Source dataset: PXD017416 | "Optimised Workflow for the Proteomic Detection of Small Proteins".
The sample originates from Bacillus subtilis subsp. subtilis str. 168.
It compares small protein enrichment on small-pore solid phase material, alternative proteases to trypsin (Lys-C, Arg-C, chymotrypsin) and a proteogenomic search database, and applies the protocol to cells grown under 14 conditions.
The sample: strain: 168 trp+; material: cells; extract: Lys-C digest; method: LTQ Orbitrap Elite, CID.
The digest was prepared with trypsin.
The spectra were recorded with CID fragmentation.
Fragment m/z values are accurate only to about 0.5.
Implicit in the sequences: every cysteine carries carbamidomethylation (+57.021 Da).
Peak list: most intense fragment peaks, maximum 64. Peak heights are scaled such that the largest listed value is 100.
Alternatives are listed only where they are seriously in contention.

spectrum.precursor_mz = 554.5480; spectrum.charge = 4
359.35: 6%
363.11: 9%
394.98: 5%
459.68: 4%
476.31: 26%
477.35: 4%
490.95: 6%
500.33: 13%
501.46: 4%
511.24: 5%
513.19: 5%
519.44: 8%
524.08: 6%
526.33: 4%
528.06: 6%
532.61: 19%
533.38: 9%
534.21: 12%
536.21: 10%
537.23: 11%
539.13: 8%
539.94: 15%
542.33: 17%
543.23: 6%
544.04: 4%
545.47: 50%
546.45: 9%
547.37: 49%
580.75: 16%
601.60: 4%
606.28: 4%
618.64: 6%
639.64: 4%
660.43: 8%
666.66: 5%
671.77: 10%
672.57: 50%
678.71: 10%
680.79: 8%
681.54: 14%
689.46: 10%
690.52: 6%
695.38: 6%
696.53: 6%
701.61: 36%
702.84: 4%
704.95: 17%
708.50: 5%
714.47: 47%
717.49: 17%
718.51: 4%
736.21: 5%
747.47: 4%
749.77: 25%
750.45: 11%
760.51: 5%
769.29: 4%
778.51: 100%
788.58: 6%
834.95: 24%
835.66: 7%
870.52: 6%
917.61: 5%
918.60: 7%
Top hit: LSSGLRIN[Deamidated]RAGDDAAGLAISEK 0.75
Measured neutral mass: 2214.163 Da
Marked peaks:
363.11 y3
476.31 y4
477.35 y4 M+1
519.44 b16+++
545.47 y11++
547.37 y5
660.43 y6
672.57 y20+++
701.61 y21+++
714.47 b14++
717.49 y7
718.51 y7 M+1
778.51 b16++
788.58 y8
834.95 b17++